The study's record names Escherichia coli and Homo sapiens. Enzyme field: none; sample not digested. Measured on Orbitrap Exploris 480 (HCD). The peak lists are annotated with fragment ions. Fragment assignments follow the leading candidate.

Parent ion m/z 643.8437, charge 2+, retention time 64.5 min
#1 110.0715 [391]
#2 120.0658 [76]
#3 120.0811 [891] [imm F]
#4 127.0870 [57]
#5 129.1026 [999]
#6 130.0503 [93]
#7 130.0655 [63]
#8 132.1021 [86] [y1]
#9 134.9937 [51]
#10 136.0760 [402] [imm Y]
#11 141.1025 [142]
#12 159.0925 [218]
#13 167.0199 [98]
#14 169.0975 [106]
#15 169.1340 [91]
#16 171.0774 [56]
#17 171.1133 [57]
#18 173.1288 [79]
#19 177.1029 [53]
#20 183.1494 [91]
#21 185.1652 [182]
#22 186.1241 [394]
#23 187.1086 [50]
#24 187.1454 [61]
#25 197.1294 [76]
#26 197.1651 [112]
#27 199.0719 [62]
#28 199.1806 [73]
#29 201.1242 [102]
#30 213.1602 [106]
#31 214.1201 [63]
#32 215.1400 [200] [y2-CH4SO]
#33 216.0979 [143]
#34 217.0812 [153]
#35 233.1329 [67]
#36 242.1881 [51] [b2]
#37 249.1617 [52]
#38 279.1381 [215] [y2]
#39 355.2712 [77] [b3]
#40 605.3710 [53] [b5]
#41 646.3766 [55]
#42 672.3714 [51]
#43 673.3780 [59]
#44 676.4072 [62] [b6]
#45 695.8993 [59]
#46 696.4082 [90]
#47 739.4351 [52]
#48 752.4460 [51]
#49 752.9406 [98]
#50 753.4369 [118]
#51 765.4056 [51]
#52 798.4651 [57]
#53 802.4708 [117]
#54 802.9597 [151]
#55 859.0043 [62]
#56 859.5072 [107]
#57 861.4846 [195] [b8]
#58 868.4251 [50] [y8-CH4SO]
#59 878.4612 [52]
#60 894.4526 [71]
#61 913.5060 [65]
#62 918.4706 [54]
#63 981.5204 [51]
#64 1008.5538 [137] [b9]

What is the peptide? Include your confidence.
KIISYAQGFM(+15.99)L (0.99)